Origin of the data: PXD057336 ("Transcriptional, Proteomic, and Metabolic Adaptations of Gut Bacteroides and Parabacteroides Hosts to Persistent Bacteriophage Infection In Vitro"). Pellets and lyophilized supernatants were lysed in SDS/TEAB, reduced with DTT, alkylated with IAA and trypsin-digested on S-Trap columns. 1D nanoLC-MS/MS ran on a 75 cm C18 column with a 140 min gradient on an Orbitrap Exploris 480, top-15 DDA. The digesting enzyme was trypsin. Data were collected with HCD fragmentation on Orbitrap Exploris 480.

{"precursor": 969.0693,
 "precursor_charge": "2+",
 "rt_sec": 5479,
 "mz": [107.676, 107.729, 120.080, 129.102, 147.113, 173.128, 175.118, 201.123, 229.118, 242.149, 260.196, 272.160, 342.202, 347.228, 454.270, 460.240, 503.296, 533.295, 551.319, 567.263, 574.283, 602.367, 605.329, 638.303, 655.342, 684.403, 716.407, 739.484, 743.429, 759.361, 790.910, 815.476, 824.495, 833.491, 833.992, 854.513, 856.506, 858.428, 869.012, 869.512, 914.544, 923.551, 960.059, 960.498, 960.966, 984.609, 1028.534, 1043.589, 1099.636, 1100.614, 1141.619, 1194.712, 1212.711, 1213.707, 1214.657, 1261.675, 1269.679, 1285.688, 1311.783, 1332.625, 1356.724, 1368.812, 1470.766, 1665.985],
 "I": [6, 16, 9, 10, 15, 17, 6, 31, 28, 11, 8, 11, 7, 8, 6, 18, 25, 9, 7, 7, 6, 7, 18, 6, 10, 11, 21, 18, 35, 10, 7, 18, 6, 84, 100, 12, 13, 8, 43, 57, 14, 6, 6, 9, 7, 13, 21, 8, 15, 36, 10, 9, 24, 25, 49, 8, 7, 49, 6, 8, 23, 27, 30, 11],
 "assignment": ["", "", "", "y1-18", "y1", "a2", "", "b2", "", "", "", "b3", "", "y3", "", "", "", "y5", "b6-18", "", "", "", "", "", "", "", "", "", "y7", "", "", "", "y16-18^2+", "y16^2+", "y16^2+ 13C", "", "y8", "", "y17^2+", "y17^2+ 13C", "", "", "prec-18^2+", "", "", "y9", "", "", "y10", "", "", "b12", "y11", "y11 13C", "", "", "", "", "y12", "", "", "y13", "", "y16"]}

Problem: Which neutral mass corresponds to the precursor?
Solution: 1936.124 Da, from (m/z − 1.00728) × 2.

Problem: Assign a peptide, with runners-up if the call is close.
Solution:
1. TVAPSLGVLDKLPIGETVK 0.99
Probably mixed in: NSFDGFQLGLVNANPDTK [z=2] - y4 = 460.240, y5 = 574.283, y7 = 759.361, y8 = 858.428, y10 = 1028.534, y11 = 1141.619, y12 = 1269.679